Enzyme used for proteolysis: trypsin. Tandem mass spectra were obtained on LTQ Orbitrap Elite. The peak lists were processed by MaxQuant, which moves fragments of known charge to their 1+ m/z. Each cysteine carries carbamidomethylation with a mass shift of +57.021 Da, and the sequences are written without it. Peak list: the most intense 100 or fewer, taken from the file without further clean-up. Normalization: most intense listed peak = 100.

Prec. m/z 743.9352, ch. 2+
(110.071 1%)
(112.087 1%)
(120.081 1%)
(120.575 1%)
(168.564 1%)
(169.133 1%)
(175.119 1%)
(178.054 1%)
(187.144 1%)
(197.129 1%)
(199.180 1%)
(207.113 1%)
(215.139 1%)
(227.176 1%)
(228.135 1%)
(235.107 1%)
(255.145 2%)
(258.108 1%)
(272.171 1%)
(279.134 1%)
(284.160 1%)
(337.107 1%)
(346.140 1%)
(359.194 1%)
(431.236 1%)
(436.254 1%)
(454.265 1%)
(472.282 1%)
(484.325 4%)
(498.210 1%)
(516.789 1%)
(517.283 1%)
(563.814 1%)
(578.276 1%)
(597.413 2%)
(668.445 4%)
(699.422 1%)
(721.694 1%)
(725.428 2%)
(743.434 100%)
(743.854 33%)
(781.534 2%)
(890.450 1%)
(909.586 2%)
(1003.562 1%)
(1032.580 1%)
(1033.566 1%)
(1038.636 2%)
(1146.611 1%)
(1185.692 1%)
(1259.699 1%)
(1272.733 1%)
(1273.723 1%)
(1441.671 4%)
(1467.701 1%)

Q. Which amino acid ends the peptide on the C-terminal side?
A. R, arginine.

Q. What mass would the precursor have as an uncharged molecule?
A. Neutral mass = 2 × (m/z − 1.00728) = 1485.856 Da.

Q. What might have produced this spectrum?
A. LTSFEQLALPVLR, probability 0.99

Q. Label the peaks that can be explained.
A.
* 112.09 = imm. R-NH3
* 120.08 = imm. F
* 175.12 = y1
* 187.14 = a2
* 197.13 = b2-H2O
* 207.11 = internal SF-CO
* 215.14 = b2
* 235.11 = internal SF
* 258.11 = internal EQ
* 284.16 = b3-H2O
* 431.24 = b4-H2O
* 484.33 = y4
* 578.28 = b5
* 597.41 = y5
* 668.45 = y6
* 781.53 = y7
* 890.45 = b8
* 909.59 = y8
* 1003.56 = b9
* 1038.64 = y9
* 1185.69 = y10
* 1272.73 = y11